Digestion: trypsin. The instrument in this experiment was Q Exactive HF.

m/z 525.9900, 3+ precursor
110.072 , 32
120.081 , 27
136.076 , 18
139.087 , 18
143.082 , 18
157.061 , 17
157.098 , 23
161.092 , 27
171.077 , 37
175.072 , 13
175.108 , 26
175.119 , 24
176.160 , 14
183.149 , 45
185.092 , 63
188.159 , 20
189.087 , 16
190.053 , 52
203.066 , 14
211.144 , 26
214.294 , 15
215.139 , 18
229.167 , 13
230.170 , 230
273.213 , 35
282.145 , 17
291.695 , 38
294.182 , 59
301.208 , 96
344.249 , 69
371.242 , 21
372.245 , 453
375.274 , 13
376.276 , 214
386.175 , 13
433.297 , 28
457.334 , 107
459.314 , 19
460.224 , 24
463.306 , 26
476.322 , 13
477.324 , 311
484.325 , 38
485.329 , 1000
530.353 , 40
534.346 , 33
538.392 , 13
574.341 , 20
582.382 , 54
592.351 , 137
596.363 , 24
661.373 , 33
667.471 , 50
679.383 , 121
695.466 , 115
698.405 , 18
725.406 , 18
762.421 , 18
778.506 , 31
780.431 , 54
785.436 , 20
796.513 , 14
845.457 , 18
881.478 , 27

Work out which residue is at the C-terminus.
That is lysine (K).

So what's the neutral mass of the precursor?
By the relation M = (m/z − 1.00728) × 3, M is 1574.948 Da.

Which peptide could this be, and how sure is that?
#1 [TMT6plex]-AALPLTTSDTK[TMT6plex] (strong)

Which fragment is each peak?
y1 = 376.28; y2 = 477.32; y3 = 592.35; y4 = 679.38; y5 = 780.43; y6 = 881.48; b1 = 301.21; b2 = 372.25; b3 = 485.33; b4 = 582.38; b5 = 695.47; b6 = 796.51; y2-18 = 459.31; y3-18 = 574.34; y4-18 = 661.37; y5-18 = 762.42; b6-18 = 778.51; a1 = 273.21; a2 = 344.25; a3 = 457.33; a5 = 667.47; int(TS-28) = 161.09; int(TS-18) = 171.08; int(SD-28) = 175.07; int(LP-28) = 183.15; int(TS) = 189.09; int(SD) = 203.07; int(LP) = 211.14; int(LT) = 215.14; intact tag = 230.17

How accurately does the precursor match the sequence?
Calculation gives m/z 525.9834, hence an error of +12.5 ppm.

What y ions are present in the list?
y1, y2, y3, y4, y5 and y6.

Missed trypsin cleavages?
Count: 0.

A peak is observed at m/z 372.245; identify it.
m/z 372.245 = b2; the first 2 residues (AA), charge 1+.